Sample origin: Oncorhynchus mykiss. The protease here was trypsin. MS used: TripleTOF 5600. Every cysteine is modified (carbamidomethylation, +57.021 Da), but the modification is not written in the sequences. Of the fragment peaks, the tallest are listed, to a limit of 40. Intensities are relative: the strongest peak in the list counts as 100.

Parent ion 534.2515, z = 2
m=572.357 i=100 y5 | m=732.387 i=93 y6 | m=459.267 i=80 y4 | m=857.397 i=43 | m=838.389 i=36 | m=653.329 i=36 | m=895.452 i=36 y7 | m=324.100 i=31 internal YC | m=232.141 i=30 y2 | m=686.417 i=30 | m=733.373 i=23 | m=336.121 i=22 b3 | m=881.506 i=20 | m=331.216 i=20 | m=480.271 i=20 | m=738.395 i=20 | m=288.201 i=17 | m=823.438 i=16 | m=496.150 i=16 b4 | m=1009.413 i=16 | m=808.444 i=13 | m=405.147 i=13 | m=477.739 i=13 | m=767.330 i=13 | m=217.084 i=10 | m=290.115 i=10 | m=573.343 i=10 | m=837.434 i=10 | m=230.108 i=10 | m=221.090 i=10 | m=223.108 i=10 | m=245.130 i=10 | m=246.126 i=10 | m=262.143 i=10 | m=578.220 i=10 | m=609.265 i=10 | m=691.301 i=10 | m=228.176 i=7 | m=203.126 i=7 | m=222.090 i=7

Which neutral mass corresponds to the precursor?
Take the m/z, subtract 1.00728, multiply what remains by 2, and you get 1066.488 Da.

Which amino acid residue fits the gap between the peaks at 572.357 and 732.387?
Taking the difference yields 160.030, in agreement with cysteine (C) with carbamidomethylation, residue mass 160.031.

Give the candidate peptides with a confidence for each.
GDYCIQVGR - almost certain

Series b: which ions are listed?
b3 and b4.

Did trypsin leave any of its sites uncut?
None.